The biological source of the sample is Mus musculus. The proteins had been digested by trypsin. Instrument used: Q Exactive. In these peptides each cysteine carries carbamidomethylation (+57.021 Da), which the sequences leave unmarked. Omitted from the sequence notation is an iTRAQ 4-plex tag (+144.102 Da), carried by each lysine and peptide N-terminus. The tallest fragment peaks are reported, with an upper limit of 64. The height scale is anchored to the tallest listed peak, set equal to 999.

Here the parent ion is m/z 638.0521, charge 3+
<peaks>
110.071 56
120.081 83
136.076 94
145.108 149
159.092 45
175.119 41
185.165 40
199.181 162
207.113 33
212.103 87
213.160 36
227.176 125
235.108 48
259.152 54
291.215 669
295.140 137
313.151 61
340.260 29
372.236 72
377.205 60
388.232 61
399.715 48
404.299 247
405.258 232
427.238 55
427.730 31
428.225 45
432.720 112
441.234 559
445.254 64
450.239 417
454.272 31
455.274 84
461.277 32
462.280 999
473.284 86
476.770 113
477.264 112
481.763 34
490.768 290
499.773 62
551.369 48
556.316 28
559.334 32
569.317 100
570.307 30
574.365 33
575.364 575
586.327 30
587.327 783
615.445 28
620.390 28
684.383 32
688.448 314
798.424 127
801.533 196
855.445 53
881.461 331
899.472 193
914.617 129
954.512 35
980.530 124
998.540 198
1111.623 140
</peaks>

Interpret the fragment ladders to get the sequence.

The uncharged mass of the precursor at m/z 638.0521 (3+) is 1911.134 Da.

Reading from the C-terminal end, the y series starts at water plus a proton (19.018):
y1 291.215: +272.197 = K(+144.10)
y2 405.258: +114.043 = N
y3 462.280: +57.022 = G
y4 575.364: +113.084 = L/I
y5 688.448: +113.084 = L/I
y6 801.533: +113.085 = L/I
y7 914.617: +113.084 = L/I
Final y -> MH+: 997.52 = a stretch that the mass alone does not identify

From the N-terminus, the b series, with one proton (1.007) as its origin:
b1 259.152: +258.145 = N with the terminal +144.10
b2 372.236: +113.084 = L/I
b3 473.284: +101.048 = T
b4 587.327: +114.043 = N
b5 684.383: +97.056 = P
b6 798.424: +114.041 = N
b7 899.472: +101.048 = T
b8 998.540: +99.068 = V
b9 1111.623: +113.083 = L/I

NLTNPNTVIILIGNK matches; calculated mass 1911.140 Da. Note that the steps do not separate L from I.

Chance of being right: 0.99
Fragment annotation: 145.108 -> intact tag, 185.165 -> int VI-28, 199.181 -> int II-28, 212.103 -> int NP, 213.160 -> int VI, 227.176 -> int II, 259.152 -> b1, 291.215 -> y1, 295.140 -> int TNP-18, 313.151 -> int TNP, 340.260 -> int IIL, 372.236 -> b2, 388.232 -> y2-17, 405.258 -> y2, 445.254 -> y3-17, 455.274 -> b3-18, 462.280 -> y3, 473.284 -> b3, 559.334 -> a4, 569.317 -> b4-18, 570.307 -> b4-17, 575.364 -> y4, 587.327 -> b4, 684.383 -> b5, 688.448 -> y5, 798.424 -> b6, 801.533 -> y6, 881.461 -> b7-18, 899.472 -> b7, 914.617 -> y7, 980.530 -> b8-18, 998.540 -> b8, 1111.623 -> b9